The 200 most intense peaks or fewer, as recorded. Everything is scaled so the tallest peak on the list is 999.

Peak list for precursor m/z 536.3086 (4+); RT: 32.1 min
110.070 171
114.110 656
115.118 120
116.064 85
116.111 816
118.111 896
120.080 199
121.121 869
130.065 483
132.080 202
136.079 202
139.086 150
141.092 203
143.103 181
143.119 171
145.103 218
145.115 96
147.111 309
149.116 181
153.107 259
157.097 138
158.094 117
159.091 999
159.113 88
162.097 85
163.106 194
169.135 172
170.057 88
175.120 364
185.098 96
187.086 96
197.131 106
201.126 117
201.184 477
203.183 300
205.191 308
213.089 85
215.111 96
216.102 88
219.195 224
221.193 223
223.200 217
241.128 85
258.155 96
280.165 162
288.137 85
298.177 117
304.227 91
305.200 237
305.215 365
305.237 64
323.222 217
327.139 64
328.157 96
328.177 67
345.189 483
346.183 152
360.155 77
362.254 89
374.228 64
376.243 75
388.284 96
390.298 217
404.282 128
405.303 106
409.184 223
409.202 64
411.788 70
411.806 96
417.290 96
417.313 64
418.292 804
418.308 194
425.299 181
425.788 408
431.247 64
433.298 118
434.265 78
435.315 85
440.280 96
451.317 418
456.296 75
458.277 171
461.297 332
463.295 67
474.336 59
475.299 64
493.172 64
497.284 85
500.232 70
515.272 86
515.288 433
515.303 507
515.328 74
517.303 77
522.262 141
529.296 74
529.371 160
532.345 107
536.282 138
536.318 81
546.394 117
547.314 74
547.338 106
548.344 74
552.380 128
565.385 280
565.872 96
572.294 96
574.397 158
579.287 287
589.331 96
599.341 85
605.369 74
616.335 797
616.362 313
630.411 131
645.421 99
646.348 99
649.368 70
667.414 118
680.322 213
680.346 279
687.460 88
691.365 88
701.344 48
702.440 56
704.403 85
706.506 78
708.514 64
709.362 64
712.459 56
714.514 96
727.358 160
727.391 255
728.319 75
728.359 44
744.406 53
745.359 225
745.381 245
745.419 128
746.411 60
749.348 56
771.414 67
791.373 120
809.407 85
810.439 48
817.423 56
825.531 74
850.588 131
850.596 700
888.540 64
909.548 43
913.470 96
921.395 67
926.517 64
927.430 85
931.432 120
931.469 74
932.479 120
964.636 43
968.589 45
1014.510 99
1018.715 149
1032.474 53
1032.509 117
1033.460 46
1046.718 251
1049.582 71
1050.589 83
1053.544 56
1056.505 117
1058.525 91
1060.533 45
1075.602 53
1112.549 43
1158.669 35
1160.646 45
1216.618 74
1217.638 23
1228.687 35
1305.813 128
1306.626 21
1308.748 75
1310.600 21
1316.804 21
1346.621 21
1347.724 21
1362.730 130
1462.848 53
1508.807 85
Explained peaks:
reporter 114.110
reporter 115.118
reporter 116.111
reporter 118.111
reporter 121.121
y1-NH3+ 158.094
imm(W) 159.091
y1+ 175.120
y2-CH4SO+ 258.155
int(PVT-H2O) 280.165
int(PVT) 298.177
y3-CH4SO+ 345.189
a1+ 390.298
y3+ 409.184
b2-NH3++ 417.290
b1+ 418.292
b3++ 474.336
y5-CH4SO+ 515.288
y4+ 522.262
b5-H2O++ 565.385
b5-NH3++ 565.872
b5++ 574.397
y5+ 579.287
y6-CH4SO+ 616.335
b6++ 667.414
y6+ 680.346
y7-CH4SO+ 745.381
y7-H2O+ 791.373
b2+ 850.596
a4+ 1018.715
y9-CH4SO+ 1032.509
b4+ 1046.718
b6-NH3+ 1316.804
Best hit: [+304.2054]-IK[+304.2054]PVTWETGISM[+15.9949]R (confidence 99%)
Chemical formula: C82[13C]14H160N24[15N]2O26S; Explained intensity: 37%; Backbone bonds with an ion: 11 of 12; Protein match: Neuropilin (NRP1, A0ABI7ZQS3); Position in protein: 415-427; Neutral mass: 2141.205 Da

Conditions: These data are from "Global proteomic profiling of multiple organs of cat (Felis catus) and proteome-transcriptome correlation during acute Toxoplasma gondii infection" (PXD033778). Taxon: Felis catus. Proteolysis was carried out with trypsin. Tandem mass spectra were obtained on TripleTOF 5600.